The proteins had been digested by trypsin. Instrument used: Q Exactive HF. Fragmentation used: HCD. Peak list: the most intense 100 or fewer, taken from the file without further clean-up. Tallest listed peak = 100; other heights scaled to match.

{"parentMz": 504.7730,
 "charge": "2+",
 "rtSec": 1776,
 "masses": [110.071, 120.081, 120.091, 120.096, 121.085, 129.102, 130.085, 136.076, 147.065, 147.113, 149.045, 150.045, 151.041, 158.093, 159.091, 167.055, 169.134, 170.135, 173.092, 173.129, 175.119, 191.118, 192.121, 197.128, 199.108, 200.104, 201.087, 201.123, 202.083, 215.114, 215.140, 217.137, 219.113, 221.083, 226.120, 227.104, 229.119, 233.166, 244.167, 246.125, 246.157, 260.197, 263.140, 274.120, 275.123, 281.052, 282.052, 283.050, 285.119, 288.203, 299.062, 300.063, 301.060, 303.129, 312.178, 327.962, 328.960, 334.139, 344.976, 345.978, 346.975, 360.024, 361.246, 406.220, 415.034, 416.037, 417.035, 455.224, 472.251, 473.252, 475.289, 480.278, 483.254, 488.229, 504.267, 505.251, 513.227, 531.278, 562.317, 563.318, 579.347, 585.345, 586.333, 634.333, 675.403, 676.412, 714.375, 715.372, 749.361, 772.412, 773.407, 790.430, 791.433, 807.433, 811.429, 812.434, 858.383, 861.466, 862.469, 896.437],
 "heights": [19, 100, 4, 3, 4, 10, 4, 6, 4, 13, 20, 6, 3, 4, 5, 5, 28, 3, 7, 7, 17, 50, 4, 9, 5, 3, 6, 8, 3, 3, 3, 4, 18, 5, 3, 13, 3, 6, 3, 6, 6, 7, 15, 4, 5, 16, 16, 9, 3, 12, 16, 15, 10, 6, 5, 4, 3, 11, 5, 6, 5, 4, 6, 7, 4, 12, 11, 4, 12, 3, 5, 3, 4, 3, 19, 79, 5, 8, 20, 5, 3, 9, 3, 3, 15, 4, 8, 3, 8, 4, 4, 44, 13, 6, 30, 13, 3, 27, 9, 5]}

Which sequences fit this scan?
FADLSNTLK
Posterior probability: 99%

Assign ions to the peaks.
120.08 [Imm-F] | 191.12 [a2] | 790.43 [y7] | 861.47 [y8] | 562.32 [y5] | 219.11 [b2] | 675.40 [y6] | 791.43 [y7 iso1] | 147.11 [y1] | 334.14 [b3] | 129.10 [y1-H2O] | 862.47 [y8 iso1] | 260.20 [y2] | 303.13 [int SNT] | 361.25 [y3] | 475.29 [y4] | 563.32 [y5 iso1] | 121.09 [Imm-F iso1] | 192.12 [a2 iso1] | 676.41 [y6 iso1] | 773.41 [y7-NH3] | 772.41 [y7-H2O] | 130.09 [y1-NH3] | 285.12 [int SNT-H2O]